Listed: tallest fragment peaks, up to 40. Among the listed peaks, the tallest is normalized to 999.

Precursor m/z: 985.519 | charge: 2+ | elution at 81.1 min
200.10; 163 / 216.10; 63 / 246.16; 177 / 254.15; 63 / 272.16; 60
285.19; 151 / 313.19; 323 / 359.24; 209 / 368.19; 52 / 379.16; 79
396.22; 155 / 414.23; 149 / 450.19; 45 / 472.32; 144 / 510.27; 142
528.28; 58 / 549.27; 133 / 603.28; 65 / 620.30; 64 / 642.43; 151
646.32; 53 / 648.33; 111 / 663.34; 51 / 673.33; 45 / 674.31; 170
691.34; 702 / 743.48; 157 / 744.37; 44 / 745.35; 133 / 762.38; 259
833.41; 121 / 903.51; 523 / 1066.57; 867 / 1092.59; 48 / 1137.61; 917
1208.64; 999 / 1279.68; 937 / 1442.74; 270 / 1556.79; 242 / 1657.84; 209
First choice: (+43.01)-VGLTNYAAAYC(+57.02)TGLLLAR
Match probability: 0.90
PTMs: carbamylation on the N-terminus and carbamidomethylation on C11
Molecular formula: C87H140N24O26S
Calculated monoisotopic mass: 1969.0091 Da
Share of listed intensity explained: 94%
Precursor neutral mass: 1969.023 Da
Fragment annotation:
mz,ion
1208.64,y11
1279.68,y12
1137.61,y10
1066.57,y9
691.34,b6
903.51,y8
313.19,b3
1442.74,y13
762.38,b7
1556.79,y14
359.24,y3
1657.84,y15
246.16,y2
674.31,b6-NH3
200.10,b2
743.48,y7
396.22,b4-H2O
285.19,a3
642.43,y6
414.23,b4
472.32,y4
510.27,b5-H2O
745.35,b7-NH3
833.41,b8
379.16,int(TNY)
216.10,int(TN)
254.15,int(GLT-H2O)
272.16,int(GLT)
528.28,b5
663.34,a6
673.33,b6-H2O
450.19,int(TNYA)
744.37,b7-H2O

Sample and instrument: Organism(s): Homo sapiens. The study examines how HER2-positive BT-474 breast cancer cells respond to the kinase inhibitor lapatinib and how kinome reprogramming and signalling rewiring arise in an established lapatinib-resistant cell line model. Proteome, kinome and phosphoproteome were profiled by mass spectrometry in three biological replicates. Sample conditions: strain: BT-474; material: cultured breast cancer cells; extract: full proteome, hydrophilic strong anion exchange fractionation; fraction: 4. The protease here was trypsin. Which fragmentation method? HCD.